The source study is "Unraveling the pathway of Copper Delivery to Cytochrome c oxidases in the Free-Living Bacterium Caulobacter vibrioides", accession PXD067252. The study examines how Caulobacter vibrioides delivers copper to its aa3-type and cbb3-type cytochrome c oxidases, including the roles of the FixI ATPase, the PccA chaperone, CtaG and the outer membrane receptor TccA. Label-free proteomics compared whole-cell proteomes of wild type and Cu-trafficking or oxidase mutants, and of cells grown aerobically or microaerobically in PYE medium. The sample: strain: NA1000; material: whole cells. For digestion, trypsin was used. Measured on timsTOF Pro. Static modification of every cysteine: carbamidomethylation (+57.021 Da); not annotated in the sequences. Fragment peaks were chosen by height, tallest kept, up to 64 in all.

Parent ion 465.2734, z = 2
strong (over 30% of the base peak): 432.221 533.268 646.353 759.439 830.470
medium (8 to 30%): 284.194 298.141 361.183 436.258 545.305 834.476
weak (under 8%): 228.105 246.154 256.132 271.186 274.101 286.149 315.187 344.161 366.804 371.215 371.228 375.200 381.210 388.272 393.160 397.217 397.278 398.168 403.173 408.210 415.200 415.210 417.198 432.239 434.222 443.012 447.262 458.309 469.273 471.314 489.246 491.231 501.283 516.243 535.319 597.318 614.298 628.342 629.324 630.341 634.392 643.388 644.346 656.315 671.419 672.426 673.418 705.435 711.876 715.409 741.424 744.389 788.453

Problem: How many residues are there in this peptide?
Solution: Length: 9 residues.

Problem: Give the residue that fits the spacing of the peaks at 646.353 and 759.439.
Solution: The gap is 113.086, which matches leucine or isoleucine (L/I), residue mass 113.084.

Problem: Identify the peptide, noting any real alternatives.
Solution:
#1 VALLTAGER - confident, 99%

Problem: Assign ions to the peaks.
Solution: y5 533.27 | y6 646.35 | y7 759.44 | y8 830.47 | y4 432.22 | y3 361.18 | b3 284.19 | y5-NH3 516.24 | y3-NH3 344.16 | y4-NH3 415.20 | y7-H2O 741.42 | y7-H2O++ 371.22 | y6-H2O 628.34 | y2-H2O 286.15 | b4 397.28 | y6-NH3 629.32

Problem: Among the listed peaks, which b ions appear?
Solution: b3 and b4.

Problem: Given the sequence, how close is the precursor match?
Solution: m/z calculated: 465.2744. Resulting error: -2.1 ppm.